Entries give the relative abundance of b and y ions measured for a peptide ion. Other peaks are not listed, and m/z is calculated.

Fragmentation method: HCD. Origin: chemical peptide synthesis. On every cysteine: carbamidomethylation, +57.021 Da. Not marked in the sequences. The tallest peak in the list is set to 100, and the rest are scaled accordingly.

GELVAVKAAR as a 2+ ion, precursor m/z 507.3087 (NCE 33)
615.394,100 "y6"
300.155,46 "b3"
714.462,43 "y7"
544.357,33 "y5"
187.071,28 "b2"
445.288,27 "y4"
357.735,23 "y7++"
414.277,18 "y8++"
308.200,14 "y6++"
827.546,14 "y8"
317.193,10 "y3"
399.224,7 "b4"
175.119,6 "y1"
470.261,5 "b5"
272.682,3 "y5++"
246.156,2 "y2"
478.798,2 "y9++"

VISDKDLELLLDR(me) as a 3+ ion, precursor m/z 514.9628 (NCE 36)
417.246,100 "y3"
530.330,92 "y4"
1000.567,86 "y8"
189.135,81 "y1"
643.414,79 "y5"
772.456,71 "y6"
885.540,64 "y7"
665.864,28 "y11++"
304.162,27 "y2"
564.835,25 "y9++"
213.160,24 "b2"
900.467,16 "b8"
658.341,11 "b6"
722.406,8 "y12++"
622.348,7 "y10++"
771.425,7 "b7"
1128.662,6 "y9"
1013.551,4 "b9"
1243.689,2 "y10"
265.668,1 "y4++"
300.192,1 "b3"
543.314,1 "b5"
1330.721,1 "y11"

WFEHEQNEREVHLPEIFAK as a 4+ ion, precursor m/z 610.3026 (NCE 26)
704.398,100 "y6"
811.361,95 "b12++"
352.703,81 "y6++"
541.243,48 "b12+++"
702.352,33 "y17+++"
751.375,29 "y18+++"
867.903,29 "b13++"
659.338,24 "y16+++"
578.938,19 "b13+++"
742.831,19 "b11++"
409.245,14 "y7++"
147.113,10 "y1"
334.155,10 "b2"
478.302,10 "y4"
693.297,10 "b10++"
527.308,5 "y9++"
607.345,5 "y5"
654.303,5 "b15+++"
691.997,5 "b16+++"

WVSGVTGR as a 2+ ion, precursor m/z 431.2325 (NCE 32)
576.310,100 "y6"
675.378,27 "y7"
489.278,13 "y5"
333.188,5 "y3"
175.119,4 "y1"
286.155,4 "b2"
232.140,2 "y2"
432.257,2 "y4"

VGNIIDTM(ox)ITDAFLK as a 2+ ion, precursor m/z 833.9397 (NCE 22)
1283.655,100 "y11"
1170.571,98 "y10"
384.224,57 "b4"
271.140,36 "b3"
497.308,36 "b5"
1055.544,26 "y9"
694.377,17 "y6"
807.461,15 "y7"
954.496,15 "y8"
612.335,13 "b6"
260.197,11 "y2"
407.265,11 "y3"
478.302,11 "y4"
147.113,9 "y1"
593.329,9 "y5"
755.895,9 "y13++"
784.405,9 "y14++"
1396.739,9 "y12"
860.418,6 "b8"
973.502,6 "b9"
1260.614,6 "b12"
1407.682,6 "b13"
698.873,4 "y12++"
713.383,4 "b7"
1074.550,4 "b10"
1189.577,4 "b11"
1520.766,4 "b14"
642.331,2 "y11++"

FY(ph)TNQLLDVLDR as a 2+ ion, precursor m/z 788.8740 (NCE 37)
391.105,100 "b2"
730.409,96 "y6"
502.298,88 "y4"
175.119,74 "y1"
617.325,72 "y5"
843.493,70 "y7"
1186.643,67 "y10"
1085.595,50 "y9"
971.552,32 "y8"
403.230,30 "y3"
492.153,28 "b3"
290.146,15 "y2"
606.196,14 "b4"
734.255,10 "b5"
1429.672,9 "y11"

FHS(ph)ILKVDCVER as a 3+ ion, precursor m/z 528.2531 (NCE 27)
678.301,100 "b5"
285.135,73 "b2"
649.812,56 "y10++"
777.356,55 "y6"
453.229,44 "y7++"
563.261,44 "y4"
510.749,23 "b8++"
509.771,20 "y8++"
566.313,16 "y9++"
175.119,12 "y1"
905.464,12 "b7"
403.230,11 "y3"
718.342,11 "y11++"
389.182,9 "y6++"
806.396,9 "b6"
452.133,8 "b3"
304.162,6 "y2"
403.702,6 "b6++"
565.217,3 "b4"
704.820,3 "b11++"
282.134,2 "y4++"
339.647,2 "y5++"
640.299,2 "b10++"
1018.535,2 "y8"